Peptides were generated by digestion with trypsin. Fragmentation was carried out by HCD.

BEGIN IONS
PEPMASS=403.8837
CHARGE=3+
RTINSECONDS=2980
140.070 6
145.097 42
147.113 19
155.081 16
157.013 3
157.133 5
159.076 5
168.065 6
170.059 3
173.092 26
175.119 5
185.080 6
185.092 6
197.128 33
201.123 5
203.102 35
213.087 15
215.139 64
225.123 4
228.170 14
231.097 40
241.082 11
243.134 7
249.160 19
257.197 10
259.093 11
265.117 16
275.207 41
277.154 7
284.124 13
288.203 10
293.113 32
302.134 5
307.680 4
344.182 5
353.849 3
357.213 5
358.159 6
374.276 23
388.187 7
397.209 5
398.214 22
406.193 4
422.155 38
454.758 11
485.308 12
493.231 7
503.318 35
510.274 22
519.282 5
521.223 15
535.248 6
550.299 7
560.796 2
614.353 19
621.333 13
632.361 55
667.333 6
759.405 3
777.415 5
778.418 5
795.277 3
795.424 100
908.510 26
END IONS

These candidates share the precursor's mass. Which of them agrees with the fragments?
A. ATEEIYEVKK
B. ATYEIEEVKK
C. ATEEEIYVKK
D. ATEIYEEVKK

Best fit: D
Matched b and y ions per candidate: 9 for A, 7 for B, 8 for C and 12 for D.

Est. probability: 0.99
Fragment annotation: a2 145.10, y1 147.11, b2-H2O 155.08, b2 173.09, internal TE-CO 203.10, internal TE-H2O 213.09, internal EI-CO 215.14, internal EI-H2O 225.12, internal VK 228.17, internal TE 231.10, internal EE-H2O 241.08, internal EI 243.13, internal IY-CO 249.16, y2-H2O 257.20, internal EE 259.09, internal YE-CO 265.12, y2 275.21, internal IY 277.15, b3-H2O 284.12, internal YE 293.11, b3 302.13, y5-H2O++ 307.68, internal TEI 344.18, internal EVK 357.21, internal EEV 358.16, y3 374.28, b4-H2O 397.21, y6++ 398.21, internal YEE 422.16, y7++ 454.76, y4-H2O 485.31, y4 503.32, y8-H2O++ 510.27, y8++ 519.28, internal YEEV 521.22, y9-H2O++ 560.80, y5-H2O 614.35, y5 632.36, y6-H2O 777.42, y6 795.42, y7 908.51